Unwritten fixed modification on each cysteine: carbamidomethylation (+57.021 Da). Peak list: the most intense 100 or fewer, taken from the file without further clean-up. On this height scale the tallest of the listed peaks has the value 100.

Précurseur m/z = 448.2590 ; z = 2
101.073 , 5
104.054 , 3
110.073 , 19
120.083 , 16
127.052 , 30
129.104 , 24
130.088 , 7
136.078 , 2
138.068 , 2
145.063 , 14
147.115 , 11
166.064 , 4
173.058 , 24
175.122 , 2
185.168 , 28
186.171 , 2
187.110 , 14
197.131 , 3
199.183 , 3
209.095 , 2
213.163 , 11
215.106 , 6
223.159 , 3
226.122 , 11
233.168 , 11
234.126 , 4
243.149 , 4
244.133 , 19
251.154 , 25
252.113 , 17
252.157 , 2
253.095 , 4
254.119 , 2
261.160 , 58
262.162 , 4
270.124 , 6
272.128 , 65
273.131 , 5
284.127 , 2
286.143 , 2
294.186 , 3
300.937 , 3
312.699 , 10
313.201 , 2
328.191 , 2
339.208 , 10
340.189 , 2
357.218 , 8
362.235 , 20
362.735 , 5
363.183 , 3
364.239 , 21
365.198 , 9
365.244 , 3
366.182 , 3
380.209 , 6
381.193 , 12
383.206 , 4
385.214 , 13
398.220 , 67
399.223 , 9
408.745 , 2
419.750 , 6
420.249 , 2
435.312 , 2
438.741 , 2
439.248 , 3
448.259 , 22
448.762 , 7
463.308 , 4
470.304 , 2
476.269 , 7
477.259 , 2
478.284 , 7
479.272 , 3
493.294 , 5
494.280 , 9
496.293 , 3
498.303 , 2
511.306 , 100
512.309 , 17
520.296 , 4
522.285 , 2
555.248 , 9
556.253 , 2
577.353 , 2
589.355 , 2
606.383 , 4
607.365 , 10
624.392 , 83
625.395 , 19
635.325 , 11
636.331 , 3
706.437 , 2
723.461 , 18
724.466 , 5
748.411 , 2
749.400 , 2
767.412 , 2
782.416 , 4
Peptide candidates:
* GDVILHNK (secure)
Molecular formula: C39H66N12O12 | Precursor mass error: +12.4 ppm | Matched intensity: 81% | Bond coverage: 7 of 7 | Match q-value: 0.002 | Measured neutral mass: 894.503 Da | Residues whose order the peaks leave open: none
Identified fragments:
y1+: 147.115
y2+: 261.160
y3+: 398.220
y4+: 511.306
y5+: 624.392
y5++: 312.699
y6+: 723.461
y6++: 362.235
y7++: 419.750
b2+: 173.058
b3+: 272.128
b4+: 385.214
b5+: 498.303
b7+: 749.400
y1-H2O+: 129.104
y1-NH3+: 130.088
y2-H2O+: 243.149
y3-H2O+: 380.209
y3-NH3+: 381.193
y4-H2O+: 493.294
y4-NH3+: 494.280
y5-NH3+: 607.365
y6-NH3+: 706.437
b3-H2O+: 254.119
a2+: 145.063
a3+: 244.133
a4+: 357.218
a5+: 470.304
parent++: 448.259
int. VI-CO: 185.168
int. DV-CO: 187.110
int. VI: 213.163
int. DV: 215.106
int. LH-CO: 223.159
int. LH: 251.154
int. HN: 252.113
int. DVI: 328.191
int. ILH: 364.239
int. LHN: 365.198
int. VILH: 463.308
int. ILHN: 478.284
Imm-H: 110.073
int. VI-CO isotope: 186.171
int. LH isotope: 252.157
y2+ isotope: 262.162
b3+ isotope: 273.131
y5++ isotope: 313.201
y6++ isotope: 362.735
int. ILH isotope: 365.244
y3+ isotope: 399.223
y7++ isotope: 420.249
parent++ isotope: 448.762
y4+ isotope: 512.309
y5+ isotope: 625.395
y6+ isotope: 724.466

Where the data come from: Proteolysis: trypsin. Instrument: Q Exactive HF-X; fragmentation: HCD.